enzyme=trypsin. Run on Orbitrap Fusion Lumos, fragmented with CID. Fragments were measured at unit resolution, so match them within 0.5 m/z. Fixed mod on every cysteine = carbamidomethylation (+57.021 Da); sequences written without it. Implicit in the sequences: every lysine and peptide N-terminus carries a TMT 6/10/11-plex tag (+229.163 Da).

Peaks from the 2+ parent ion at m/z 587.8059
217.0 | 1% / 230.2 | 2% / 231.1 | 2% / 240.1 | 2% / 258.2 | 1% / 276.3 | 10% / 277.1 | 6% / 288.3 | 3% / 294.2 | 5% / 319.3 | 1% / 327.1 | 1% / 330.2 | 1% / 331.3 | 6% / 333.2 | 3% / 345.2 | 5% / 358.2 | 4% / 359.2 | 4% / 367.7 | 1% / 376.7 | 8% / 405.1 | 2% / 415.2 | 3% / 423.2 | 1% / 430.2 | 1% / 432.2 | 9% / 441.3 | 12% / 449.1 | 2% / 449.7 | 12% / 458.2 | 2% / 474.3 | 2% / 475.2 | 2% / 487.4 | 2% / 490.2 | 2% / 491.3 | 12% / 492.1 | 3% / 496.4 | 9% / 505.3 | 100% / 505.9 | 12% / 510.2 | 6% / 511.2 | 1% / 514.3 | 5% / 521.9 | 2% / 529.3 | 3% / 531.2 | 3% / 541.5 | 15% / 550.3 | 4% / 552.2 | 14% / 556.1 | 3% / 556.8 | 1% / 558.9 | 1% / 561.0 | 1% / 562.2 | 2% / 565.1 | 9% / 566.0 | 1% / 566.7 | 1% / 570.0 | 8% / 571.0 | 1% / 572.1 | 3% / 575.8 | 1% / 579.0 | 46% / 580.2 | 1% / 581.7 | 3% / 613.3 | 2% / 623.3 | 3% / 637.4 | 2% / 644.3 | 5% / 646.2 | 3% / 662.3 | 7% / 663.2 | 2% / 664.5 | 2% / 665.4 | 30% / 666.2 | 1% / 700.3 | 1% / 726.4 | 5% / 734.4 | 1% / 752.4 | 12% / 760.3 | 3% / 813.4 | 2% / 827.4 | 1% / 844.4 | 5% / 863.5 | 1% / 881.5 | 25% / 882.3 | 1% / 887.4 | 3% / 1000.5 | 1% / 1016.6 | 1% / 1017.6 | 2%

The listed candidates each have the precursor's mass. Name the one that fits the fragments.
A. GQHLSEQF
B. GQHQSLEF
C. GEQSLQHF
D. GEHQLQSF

A (GQHLSEQF).

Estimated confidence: firm, 99%
Interpreted peaks: 294.2 [y2 +QF]; 510.2 [y4 +SE]; 623.3 [y5 +L]; 760.3 [y6 +H]; 415.2 [b2 +GQ]; 552.2 [b3 +H]; 665.4 [b4 +L]; 752.4 [b5 +S]; 881.5 [b6 +E]; 441.3 [b6 2+]; 505.3 [b7 2+ +Q]; 276.3 [y2-H2O]; 432.2 [b6-H2O 2+]; 496.4 [b7-H2O 2+]; 579.0 [parent-H2O 2+]; 511.2 [y4 13C]; 666.2 [b4 13C]; 882.3 [b6 13C]